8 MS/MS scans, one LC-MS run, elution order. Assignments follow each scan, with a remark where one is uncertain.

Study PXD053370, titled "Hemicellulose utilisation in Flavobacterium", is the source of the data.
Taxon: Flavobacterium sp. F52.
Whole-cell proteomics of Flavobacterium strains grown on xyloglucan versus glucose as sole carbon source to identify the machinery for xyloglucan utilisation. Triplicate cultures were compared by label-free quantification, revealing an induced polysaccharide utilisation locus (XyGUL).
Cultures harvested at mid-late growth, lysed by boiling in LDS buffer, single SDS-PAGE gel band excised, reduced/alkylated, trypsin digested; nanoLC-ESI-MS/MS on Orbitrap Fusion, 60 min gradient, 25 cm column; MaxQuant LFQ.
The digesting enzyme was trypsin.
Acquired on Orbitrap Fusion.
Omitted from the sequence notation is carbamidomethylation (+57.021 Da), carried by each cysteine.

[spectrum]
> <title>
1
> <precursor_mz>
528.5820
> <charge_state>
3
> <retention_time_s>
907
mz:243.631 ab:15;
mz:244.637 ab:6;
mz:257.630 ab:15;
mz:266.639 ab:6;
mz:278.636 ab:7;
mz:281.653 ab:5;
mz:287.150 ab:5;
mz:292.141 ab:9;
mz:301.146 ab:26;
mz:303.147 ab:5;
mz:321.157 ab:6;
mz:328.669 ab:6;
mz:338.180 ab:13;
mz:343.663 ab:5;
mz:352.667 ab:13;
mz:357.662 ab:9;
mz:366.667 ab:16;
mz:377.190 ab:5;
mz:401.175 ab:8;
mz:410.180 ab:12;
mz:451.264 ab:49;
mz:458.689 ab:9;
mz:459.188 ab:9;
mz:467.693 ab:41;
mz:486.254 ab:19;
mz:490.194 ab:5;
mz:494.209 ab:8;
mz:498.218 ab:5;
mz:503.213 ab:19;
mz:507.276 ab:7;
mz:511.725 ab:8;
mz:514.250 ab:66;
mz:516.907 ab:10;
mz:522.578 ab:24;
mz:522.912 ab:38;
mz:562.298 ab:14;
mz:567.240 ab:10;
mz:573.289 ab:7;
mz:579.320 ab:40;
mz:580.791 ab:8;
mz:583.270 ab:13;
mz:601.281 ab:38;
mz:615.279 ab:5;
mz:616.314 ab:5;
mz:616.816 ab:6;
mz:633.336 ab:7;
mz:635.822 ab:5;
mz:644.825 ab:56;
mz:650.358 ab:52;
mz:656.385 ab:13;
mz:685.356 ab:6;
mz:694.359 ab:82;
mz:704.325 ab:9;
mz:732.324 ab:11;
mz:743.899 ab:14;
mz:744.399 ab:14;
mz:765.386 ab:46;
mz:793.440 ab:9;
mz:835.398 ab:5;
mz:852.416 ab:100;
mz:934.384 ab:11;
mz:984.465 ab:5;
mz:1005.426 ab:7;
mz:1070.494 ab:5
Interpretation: YRGHSMSDAQLYR (99%)
Modified residues: none
Monoisotopic mass: 1582.7311 Da
Fragment assignments: 257.630: b4^2+, 281.653: y4-NH3^2+, 292.141: b5-H2O^2+, 301.146: b5^2+, 303.147: b2-NH3, 321.157: y2-NH3, 338.180: y2, 357.662: b6-H2O^2+, 366.667: b6^2+, 377.190: b3, 401.175: b7-H2O^2+, 410.180: b7^2+, 451.264: y3, 458.689: b8-H2O^2+, 459.188: b8-NH3^2+, 467.693: b8^2+, 486.254: a4, 494.209: b9-H2O^2+, 503.213: b9^2+, 514.250: b4, 522.578: prec-H2O^3+, 522.912: prec-NH3^3+, 562.298: y4-NH3, 567.240: b10^2+, 573.289: a5, 579.320: y4, 583.270: b5-H2O, 601.281: b5, 615.279: b11-NH3^2+, 633.336: y5-NH3, 650.358: y5, 704.325: a6, 732.324: b6, 765.386: y6, 835.398: y7-NH3, 852.416: y7, 934.384: b8, 1005.426: b9, 1070.494: y9

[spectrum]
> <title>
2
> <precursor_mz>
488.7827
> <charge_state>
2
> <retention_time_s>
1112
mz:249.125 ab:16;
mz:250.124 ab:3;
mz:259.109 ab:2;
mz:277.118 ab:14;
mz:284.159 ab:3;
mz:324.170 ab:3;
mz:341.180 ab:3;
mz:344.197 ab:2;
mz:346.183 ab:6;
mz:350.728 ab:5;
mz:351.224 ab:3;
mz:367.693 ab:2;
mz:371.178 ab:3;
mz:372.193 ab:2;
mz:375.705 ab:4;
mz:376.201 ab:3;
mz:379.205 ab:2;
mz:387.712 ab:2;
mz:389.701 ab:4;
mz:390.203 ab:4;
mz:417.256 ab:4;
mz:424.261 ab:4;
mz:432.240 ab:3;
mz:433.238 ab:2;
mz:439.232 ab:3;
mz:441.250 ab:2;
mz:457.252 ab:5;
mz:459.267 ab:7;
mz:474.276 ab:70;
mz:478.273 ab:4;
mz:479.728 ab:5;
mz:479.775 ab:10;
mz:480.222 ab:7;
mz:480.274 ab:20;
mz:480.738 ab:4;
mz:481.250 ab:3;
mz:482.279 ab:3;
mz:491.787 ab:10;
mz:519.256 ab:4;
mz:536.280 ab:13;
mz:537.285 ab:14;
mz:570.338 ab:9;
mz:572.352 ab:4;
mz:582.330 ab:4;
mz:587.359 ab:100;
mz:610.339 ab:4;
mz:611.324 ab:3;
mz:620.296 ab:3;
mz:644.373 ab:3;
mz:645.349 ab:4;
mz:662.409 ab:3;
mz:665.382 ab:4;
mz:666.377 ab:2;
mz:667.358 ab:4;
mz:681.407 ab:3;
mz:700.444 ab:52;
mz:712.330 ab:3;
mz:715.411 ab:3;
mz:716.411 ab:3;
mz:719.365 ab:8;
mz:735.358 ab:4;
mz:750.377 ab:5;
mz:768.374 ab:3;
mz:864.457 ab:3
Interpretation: EFIIGNRK (99%)
Modified residues: none
Monoisotopic mass: 975.5502 Da
Protein match: Multifunctional fusion protein (secD, A0ABY0LKE6)
Fragment assignments: 249.125: a2, 259.109: b2-H2O, 277.118: b2, 350.728: y6^2+, 372.193: b3-H2O, 390.203: b3, 417.256: y3, 424.261: y7^2+, 457.252: y4-NH3, 474.276: y4, 479.775: prec-H2O^2+, 480.274: prec-NH3^2+, 570.338: y5-NH3, 587.359: y5, 700.444: y6

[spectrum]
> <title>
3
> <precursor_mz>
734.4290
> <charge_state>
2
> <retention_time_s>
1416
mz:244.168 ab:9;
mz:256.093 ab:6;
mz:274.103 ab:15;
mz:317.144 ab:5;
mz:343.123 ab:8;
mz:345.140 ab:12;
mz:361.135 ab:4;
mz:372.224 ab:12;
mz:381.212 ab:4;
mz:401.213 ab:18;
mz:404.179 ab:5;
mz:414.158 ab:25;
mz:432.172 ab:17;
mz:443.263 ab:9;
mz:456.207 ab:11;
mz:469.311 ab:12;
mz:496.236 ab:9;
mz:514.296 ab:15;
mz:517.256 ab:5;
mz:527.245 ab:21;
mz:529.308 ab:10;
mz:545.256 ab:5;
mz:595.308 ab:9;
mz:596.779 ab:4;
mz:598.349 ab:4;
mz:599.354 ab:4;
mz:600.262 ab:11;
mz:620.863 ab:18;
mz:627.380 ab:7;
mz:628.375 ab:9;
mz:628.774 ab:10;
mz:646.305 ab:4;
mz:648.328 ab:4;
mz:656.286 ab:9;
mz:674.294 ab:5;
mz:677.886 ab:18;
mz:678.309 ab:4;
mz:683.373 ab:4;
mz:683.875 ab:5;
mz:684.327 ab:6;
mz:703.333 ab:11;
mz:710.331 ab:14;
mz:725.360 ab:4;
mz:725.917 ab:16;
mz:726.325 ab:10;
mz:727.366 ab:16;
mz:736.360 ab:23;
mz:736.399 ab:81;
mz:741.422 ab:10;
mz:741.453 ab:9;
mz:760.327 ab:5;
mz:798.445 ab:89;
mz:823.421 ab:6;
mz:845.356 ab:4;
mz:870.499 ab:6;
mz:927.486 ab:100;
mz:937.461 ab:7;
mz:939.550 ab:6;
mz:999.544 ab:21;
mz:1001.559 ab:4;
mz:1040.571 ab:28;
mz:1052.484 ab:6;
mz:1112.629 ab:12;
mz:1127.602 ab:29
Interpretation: INKLEELVKPER (99%)
Modified residues: none
Monoisotopic mass: 1466.8457 Da
Protein match: Ribosome-binding ATPase YchF (ychF, A0AAC9CWP7)
Fragment assignments: 401.213: y3, 469.311: b4, 529.308: y4, 598.349: b5, 620.863: y10^2+, 628.375: y5, 677.886: y11^2+, 725.917: prec-NH3^2+, 741.453: y6, 870.499: y7, 939.550: b8, 999.544: y8, 1112.629: y9

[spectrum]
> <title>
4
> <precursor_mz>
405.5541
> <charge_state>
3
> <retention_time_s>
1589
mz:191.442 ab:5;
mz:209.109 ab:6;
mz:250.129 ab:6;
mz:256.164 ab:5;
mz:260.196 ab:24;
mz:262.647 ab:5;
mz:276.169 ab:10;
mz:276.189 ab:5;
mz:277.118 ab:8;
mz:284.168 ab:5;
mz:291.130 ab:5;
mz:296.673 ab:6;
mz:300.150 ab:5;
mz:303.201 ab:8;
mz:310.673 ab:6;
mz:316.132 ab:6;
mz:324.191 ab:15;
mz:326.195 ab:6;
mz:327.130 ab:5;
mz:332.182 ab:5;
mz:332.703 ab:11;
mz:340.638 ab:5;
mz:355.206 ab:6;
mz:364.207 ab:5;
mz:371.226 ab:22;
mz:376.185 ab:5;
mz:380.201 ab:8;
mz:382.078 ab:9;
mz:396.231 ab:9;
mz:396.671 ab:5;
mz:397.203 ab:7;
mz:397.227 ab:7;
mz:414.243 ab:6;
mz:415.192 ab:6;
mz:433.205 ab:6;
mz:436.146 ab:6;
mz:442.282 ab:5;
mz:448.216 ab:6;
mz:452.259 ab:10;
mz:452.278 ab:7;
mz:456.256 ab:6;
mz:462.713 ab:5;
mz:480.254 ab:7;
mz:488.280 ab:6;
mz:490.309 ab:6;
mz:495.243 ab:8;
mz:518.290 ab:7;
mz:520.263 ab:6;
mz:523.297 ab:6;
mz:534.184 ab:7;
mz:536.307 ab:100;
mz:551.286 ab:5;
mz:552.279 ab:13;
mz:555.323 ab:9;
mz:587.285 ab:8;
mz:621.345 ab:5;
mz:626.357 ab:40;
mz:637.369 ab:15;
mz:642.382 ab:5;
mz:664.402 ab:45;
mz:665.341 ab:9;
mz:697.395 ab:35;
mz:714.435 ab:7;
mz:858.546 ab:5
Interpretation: GEFAIAAVTAHK (99%)
Modified residues: none
Monoisotopic mass: 1213.6455 Da
Fragment assignments: 284.168: y2, 316.132: b3-H2O, 355.206: y3, 397.227: y8-NH3^2+, 456.256: y4, 555.323: y5, 626.357: y6, 697.395: y7

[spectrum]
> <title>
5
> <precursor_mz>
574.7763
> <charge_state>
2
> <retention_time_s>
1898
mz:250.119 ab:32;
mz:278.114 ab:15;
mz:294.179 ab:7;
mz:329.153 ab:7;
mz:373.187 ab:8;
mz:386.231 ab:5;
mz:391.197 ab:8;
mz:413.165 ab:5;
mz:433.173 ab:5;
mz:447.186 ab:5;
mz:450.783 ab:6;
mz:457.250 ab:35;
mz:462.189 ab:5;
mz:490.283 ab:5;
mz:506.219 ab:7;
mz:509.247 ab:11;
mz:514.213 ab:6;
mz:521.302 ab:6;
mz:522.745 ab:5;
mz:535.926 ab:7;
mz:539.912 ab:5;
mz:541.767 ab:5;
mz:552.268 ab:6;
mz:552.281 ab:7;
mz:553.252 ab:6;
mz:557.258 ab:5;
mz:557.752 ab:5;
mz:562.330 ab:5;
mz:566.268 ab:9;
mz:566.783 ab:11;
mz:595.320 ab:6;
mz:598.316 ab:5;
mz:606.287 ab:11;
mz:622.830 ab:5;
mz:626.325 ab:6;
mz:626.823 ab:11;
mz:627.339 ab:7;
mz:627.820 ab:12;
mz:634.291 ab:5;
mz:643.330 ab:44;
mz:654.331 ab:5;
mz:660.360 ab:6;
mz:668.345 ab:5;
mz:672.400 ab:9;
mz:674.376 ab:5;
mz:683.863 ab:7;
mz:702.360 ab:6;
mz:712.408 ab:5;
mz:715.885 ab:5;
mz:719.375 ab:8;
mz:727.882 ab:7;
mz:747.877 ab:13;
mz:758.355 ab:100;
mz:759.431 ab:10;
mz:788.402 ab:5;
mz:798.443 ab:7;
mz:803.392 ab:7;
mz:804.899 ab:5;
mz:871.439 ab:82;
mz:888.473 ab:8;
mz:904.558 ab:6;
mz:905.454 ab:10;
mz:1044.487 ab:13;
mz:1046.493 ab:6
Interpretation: NYLDWGAGPR (75%) or NYIDWGAGPR (10%)
These differ only by I and L, which have the same mass.
Fragment assignments, taking the likeliest candidate: 250.119: a2, 278.114: b2, 373.187: b3-H2O, 391.197: b3, 457.250: y5, 506.219: b4, 509.247: y9-NH3^2+, 566.268: prec-NH3^2+, 643.330: y6, 758.355: y7, 871.439: y8

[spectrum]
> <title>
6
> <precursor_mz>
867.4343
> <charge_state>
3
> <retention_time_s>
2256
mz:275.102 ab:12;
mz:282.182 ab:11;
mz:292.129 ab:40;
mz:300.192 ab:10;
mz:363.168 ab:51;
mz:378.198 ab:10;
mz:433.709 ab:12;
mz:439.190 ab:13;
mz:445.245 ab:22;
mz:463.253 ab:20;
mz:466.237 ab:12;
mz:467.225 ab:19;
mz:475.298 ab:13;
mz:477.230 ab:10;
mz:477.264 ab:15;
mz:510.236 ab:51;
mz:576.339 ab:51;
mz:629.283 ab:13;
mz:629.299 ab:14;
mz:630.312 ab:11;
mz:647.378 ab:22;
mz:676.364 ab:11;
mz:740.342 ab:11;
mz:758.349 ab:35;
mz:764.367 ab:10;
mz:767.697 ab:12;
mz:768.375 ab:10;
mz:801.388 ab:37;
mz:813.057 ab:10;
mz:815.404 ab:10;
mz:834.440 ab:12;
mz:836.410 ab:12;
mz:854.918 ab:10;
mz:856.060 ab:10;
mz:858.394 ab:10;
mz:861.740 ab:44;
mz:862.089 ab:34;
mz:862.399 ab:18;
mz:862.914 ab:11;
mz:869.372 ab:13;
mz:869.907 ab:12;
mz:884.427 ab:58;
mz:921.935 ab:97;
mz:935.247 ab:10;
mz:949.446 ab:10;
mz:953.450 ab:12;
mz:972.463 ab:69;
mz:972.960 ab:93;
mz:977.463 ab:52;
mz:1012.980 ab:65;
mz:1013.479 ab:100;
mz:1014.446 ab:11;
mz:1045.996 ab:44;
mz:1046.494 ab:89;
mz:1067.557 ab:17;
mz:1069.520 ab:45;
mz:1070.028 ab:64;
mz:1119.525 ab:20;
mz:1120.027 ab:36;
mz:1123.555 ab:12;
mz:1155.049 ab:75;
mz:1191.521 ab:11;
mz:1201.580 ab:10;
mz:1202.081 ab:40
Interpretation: VVTYIAGEGDISTDLLSPGNQAHSR (90%)
Modified residues: none
Monoisotopic mass: 2599.2878 Da
Fragment assignments: 282.182: b3-H2O, 300.192: b3, 378.198: int. TYI, 433.709: y8^2+, 445.245: b4-H2O, 463.253: b4, 477.230: y9^2+, 576.339: b5, 647.378: b6, 801.388: y23^3+, 884.427: y17^2+, 953.450: y9, 977.463: y19^2+, 1012.980: y20^2+, 1013.479: y20^2+ iso1, 1069.520: y21^2+, 1070.028: y21^2+ iso1, 1201.580: y23^2+

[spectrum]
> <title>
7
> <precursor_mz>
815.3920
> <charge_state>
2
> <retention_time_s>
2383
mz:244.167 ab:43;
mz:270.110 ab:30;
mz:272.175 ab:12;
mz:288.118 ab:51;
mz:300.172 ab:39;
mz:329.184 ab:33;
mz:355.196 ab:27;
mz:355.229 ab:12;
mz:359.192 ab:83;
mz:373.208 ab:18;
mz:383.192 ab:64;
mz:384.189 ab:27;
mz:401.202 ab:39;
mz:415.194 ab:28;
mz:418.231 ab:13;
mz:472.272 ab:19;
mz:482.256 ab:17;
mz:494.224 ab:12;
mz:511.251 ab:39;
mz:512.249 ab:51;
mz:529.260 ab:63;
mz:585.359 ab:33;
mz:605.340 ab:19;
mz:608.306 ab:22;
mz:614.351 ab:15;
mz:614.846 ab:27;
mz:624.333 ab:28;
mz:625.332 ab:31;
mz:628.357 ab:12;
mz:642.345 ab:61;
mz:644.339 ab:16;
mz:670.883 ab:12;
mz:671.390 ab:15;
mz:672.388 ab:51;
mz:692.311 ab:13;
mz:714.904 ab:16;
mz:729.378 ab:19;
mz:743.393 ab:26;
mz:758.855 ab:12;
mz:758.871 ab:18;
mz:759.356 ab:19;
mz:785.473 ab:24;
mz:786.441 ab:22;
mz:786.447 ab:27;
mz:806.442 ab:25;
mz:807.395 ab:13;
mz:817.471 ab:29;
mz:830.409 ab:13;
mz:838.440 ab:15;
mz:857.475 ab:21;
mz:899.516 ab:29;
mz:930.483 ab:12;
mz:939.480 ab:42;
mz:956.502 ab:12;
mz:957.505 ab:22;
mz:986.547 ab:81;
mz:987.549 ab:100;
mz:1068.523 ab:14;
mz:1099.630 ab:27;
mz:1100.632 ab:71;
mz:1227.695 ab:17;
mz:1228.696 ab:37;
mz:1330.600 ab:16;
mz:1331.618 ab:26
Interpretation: IWDFETQDLTYAK (90%)
Modified residues: none
Monoisotopic mass: 1628.7722 Da
Fragment assignments: 272.175: a2, 300.172: b2, 415.194: b3, 482.256: y4, 608.306: y10^2+, 758.855: y12^2+, 759.356: y12^2+ iso1, 838.440: y7, 939.480: y8, 1068.523: y9, 1330.600: y11

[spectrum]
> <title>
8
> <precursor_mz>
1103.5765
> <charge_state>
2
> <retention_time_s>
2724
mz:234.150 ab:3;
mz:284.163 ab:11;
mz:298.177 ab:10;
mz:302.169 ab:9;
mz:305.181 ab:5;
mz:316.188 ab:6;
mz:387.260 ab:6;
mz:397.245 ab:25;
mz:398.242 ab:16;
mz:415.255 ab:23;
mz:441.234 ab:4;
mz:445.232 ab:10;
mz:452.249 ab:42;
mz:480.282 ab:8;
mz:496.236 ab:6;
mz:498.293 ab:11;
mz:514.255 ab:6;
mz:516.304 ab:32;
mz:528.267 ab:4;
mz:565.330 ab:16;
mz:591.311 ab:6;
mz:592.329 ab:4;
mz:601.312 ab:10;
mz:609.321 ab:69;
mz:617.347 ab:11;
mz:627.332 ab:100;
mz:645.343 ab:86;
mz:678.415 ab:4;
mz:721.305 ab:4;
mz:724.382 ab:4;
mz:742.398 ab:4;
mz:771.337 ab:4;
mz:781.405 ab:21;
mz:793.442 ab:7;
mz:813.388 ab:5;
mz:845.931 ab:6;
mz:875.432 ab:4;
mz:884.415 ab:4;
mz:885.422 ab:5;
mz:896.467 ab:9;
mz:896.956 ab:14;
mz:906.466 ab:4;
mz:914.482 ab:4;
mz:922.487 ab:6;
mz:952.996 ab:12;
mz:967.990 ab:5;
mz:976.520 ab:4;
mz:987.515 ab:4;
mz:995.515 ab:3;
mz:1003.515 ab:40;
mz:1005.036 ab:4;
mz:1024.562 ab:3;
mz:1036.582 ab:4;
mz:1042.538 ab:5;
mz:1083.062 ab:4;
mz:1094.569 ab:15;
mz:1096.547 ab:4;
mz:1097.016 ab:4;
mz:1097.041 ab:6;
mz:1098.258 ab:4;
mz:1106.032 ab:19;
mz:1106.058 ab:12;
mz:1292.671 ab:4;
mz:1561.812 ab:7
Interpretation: TVTITEPTAQEIEDLIFASK (99%)
Modified residues: none
Monoisotopic mass: 2205.1416 Da
Protein match: Bifunctional purine biosynthesis protein PurH (purH, A0AAC9CYR3)
Fragment assignments: 284.163: b3-H2O, 298.177: int. TIT-H2O, 302.169: b3, 305.181: y3, 316.188: int. TIT, 387.260: a4, 397.245: b4-H2O, 415.255: b4, 441.234: int. ITEP, 452.249: y4, 498.293: b5-H2O, 516.304: b5, 565.330: y5, 617.347: a6, 627.332: b6-H2O, 645.343: b6, 678.415: y6, 724.382: b7-H2O, 742.398: b7, 781.405: y14^2+, 793.442: y7, 845.931: y15^2+, 896.467: y16^2+, 914.482: b9, 922.487: y8, 952.996: y17^2+, 1003.515: y18^2+, 1042.538: b10, 1094.569: prec-H2O^2+, 1292.671: y11, 1561.812: y14